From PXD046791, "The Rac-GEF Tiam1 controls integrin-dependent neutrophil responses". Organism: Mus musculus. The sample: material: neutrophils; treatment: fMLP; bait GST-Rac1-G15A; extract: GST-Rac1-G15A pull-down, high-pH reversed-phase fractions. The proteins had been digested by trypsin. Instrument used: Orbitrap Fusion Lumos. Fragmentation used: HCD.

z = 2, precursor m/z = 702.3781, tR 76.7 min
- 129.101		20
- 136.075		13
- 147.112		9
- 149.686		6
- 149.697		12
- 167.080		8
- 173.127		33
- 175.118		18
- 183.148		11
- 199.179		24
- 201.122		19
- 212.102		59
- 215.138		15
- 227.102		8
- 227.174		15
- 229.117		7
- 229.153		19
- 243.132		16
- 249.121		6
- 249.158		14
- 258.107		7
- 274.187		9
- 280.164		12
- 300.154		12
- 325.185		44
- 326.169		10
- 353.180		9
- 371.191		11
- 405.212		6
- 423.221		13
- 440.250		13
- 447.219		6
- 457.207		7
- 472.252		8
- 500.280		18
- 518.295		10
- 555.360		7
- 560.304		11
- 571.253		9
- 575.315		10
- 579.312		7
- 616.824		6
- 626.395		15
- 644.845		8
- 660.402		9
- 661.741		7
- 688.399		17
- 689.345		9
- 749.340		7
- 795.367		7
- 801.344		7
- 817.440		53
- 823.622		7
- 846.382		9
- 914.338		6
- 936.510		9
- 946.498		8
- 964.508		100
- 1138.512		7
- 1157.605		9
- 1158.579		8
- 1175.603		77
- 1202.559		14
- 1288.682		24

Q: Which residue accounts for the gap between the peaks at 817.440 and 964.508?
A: Gap of 147.068 observed, consistent with residue mass 147.068 for phenylalanine (F).

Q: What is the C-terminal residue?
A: Residue: proline (P).

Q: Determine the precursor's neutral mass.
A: Computed: 1402.742 Da. Method: (m/z − 1.00728) × 2.

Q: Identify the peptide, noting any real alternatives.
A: KFELGLEFPNLP [99%]

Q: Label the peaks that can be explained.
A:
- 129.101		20 unassigned
- 136.075		13 unassigned
- 147.112		9 unassigned
- 149.686		6 unassigned
- 149.697		12 unassigned
- 167.080		8 unassigned
- 173.127		33 unassigned
- 175.118		18 unassigned
- 183.148		11 unassigned
- 199.179		24 unassigned
- 201.122		19 unassigned
- 212.102		59 PN internal
- 215.138		15 EL-CO internal
- 227.102		8 unassigned
- 227.174		15 unassigned
- 229.117		7 unassigned
- 229.153		19 y2
- 243.132		16 EL internal
- 249.121		6 unassigned
- 249.158		14 unassigned
- 258.107		7 unassigned
- 274.187		9 unassigned
- 280.164		12 unassigned
- 300.154		12 ELG internal
- 325.185		44 y3-H2O
- 326.169		10 y3-NH3
- 353.180		9 unassigned
- 371.191		11 unassigned
- 405.212		6 b3
- 423.221		13 y4-NH3
- 440.250		13 y4
- 447.219		6 FELG internal
- 457.207		7 unassigned
- 472.252		8 FPNL internal
- 500.280		18 b4-H2O
- 518.295		10 b4
- 555.360		7 unassigned
- 560.304		11 unassigned
- 571.253		9 unassigned
- 575.315		10 b5
- 579.312		7 unassigned
- 616.824		6 unassigned
- 626.395		15 unassigned
- 644.845		8 b11^2
- 660.402		9 a6
- 661.741		7 unassigned
- 688.399		17 b6
- 689.345		9 unassigned
- 749.340		7 unassigned
- 795.367		7 unassigned
- 801.344		7 unassigned
- 817.440		53 b7
- 823.622		7 unassigned
- 846.382		9 unassigned
- 914.338		6 unassigned
- 936.510		9 a8
- 946.498		8 b8-H2O
- 964.508		100 b8
- 1138.512		7 unassigned
- 1157.605		9 unassigned
- 1158.579		8 b10-NH3
- 1175.603		77 b10
- 1202.559		14 unassigned
- 1288.682		24 b11

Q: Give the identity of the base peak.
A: mz=964.508; ion=b8; description=the first 8 residues (KFELGLEF), charge 1+

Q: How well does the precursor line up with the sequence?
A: Calculated m/z 702.3821 implies an error of -5.7 ppm.

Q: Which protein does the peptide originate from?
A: Glutathione S-transferase class-mu 26 kDa isozyme (P08515, Schistosoma japonicum), residues 45 to 56.